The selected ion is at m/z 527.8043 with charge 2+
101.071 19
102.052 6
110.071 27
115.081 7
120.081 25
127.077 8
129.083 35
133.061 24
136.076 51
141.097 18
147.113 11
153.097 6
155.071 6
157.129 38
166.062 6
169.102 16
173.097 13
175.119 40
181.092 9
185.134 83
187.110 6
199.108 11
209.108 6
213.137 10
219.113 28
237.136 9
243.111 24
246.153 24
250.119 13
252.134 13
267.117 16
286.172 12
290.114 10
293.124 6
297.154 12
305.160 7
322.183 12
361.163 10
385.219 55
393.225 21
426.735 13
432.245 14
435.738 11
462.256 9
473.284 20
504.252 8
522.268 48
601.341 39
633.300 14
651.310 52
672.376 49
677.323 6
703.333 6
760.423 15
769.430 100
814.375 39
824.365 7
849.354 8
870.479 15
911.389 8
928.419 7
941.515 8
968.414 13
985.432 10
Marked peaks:
- y1, 175.119
- y2, 246.153
- y4, 473.284
- y5, 601.341
- y6, 672.376
- y7, 769.430
- y7^2, 385.219
- y8, 870.479
- y8^2, 435.738
- y9, 941.515
- b3, 286.172
- y8-H2O^2, 426.735
- y9-H2O^2, 462.256
- int PAQ, 297.154
- imm Q, 101.071
Assignment: LATPAQLNAR
Estimated probability: 99%
Close rivals: nothing close
Mods: none
Formula: C45H79N15O14
Calculated monoisotopic mass: 1053.5931 Da
Precursor mass error: +0.9 ppm
Bond coverage: 8 of 9
Source protein: chymotrypsin (LOC121106428, H9KYN7)
Location: 132-141
Species: Gallus gallus
Likely co-fragmented peptide: AGNYEEAFR, 2+, precursor 528.74. Ions: b3 243.111, y3 393.225, y4 522.268, y5 651.310, y6 814.375, y7 928.419, y8 985.432

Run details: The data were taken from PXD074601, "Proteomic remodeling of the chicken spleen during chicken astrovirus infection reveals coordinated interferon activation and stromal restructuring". The sample was prepared from Gallus gallus. The proteins underwent trypsin digestion. Which instrument? Q Exactive.